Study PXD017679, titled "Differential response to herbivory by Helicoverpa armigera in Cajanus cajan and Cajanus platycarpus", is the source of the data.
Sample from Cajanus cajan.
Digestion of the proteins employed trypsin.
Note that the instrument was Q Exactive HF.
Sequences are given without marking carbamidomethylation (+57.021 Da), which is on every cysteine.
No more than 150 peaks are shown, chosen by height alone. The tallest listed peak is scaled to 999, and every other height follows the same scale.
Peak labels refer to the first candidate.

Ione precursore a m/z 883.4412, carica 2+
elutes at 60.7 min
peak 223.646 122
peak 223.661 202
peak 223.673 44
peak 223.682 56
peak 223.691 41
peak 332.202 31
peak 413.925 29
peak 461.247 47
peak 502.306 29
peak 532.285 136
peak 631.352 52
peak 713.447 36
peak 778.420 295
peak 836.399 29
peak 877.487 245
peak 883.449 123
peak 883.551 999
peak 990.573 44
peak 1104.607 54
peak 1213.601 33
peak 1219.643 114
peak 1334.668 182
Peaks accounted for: y8 778.420 | y9 877.487 | y13 1334.668 | y6 532.285 | y12 1219.643 | y11 1104.607 | y7 631.352 | y5 461.247 | y10 990.573
Best match: TDSKDDNLVFVAGATGR
Posterior probability: 99%
Chemical formula: C74H120N22O28; Calculated mass: 1764.8642 Da; Explained intensity: 40%; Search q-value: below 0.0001; From protein: NAD(P)-binding domain-containing protein (KK1_012326, A0A151TGD5); Protein positions: 75-91; Residues whose order the peaks leave open: T1-K4, G13-R17